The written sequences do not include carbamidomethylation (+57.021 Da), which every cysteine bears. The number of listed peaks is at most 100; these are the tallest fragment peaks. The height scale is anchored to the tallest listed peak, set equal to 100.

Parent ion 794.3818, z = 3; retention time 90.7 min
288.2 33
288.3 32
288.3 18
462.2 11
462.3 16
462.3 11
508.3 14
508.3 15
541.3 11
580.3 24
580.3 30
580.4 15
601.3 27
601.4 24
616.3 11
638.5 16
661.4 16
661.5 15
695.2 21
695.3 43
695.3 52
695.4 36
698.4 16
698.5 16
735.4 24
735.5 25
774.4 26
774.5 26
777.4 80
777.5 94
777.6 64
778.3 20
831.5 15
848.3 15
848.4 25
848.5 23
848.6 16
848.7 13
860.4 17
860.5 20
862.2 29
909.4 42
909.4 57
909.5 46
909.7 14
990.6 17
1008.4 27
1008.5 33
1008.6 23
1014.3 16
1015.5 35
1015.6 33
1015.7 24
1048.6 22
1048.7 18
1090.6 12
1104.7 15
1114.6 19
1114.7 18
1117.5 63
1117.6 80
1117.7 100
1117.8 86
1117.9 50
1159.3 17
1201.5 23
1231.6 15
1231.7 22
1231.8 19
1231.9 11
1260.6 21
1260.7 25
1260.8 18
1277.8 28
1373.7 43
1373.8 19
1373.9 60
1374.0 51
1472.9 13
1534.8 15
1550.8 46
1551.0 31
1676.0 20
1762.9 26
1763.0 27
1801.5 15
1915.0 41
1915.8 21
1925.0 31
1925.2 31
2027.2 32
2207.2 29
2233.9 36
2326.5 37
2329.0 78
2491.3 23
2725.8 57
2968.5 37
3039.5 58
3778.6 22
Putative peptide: AAIIEYLGGEENIVDVDSCASR (90%)
Calculated monoisotopic mass: 2380.1217 Da | Matched intensity: 17% | Cleavages seen: 9 of 21 | Observed mass: 2380.124 Da | Order not fixed by the main ion series: A1-Y6, G9-N12, D15-V16, S18-S21
Fragment ions: {"y5": 580.3, "b6": 661.4, "y6": 695.3, "b7": 774.4, "y7-NH3": 777.5, "b8": 831.5, "y8": 909.4, "y9-H2O": 990.6, "y9": 1008.5, "b12": 1260.7, "b13": 1373.9, "b14": 1472.9, "y14": 1550.8, "b21": 2207.2}

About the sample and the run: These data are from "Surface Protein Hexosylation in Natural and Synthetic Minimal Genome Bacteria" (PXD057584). The study's record names Mycoplasmoides genitalium G37 and Mycoplasma mycoides subsp. capri str. GM12. The sample: strain: JCVI-Syn3A; material: membrane-enriched cell fraction; genotype: synthetic minimal genome; medium: SP4 medium with 3 mg/mL maltose; time: stationary phase; extract: trypsin/Lys-C digest, C18 cleanup. The protease here was trypsin. Acquisition was done on LTQ Orbitrap Velos Pro. Low-resolution MS/MS; allow 0.5 m/z on fragment masses.